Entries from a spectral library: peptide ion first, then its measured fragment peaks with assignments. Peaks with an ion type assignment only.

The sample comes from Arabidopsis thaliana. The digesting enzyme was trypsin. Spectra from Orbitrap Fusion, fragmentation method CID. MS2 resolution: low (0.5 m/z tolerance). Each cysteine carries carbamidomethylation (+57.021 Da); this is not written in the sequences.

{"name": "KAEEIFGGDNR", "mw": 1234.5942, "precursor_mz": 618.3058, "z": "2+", "mass": [947.48, 289.15, 665.37, 609.22, 1107.50, 518.23, 571.29, 1036.46, 948.45, 907.52, 778.35, 311.24, 718.37, 666.48], "relInt": [999, 591, 461, 448, 326, 322, 301, 233, 233, 177, 165, 141, 131, 124], "label": ["b(9)", "y(2)", "y(6)", "prec-H2O++", "y(10)", "y(5)", "b(5)", "y(9)", "b(9) iso1", "y(8)", "y(7)", "b(3)-H2O", "b(6)", "y(6) iso1"]}
Match probability: 0.99

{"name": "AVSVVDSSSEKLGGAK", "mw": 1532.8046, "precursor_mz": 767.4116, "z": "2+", "mass": [682.36, 1078.67, 1177.71, 963.50, 758.22, 589.30, 731.95, 571.32, 876.40, 639.06, 658.29, 702.34], "relInt": [999, 758, 678, 645, 638, 360, 273, 252, 194, 186, 164, 152], "label": ["y(14)++", "y(11)", "y(12)", "y(10)", "prec-H2O++", "y(12)++", "y(15)++", "b(6)", "y(9)", "y(13)++", "b(7)", "y(7)"]}
Match probability: 0.99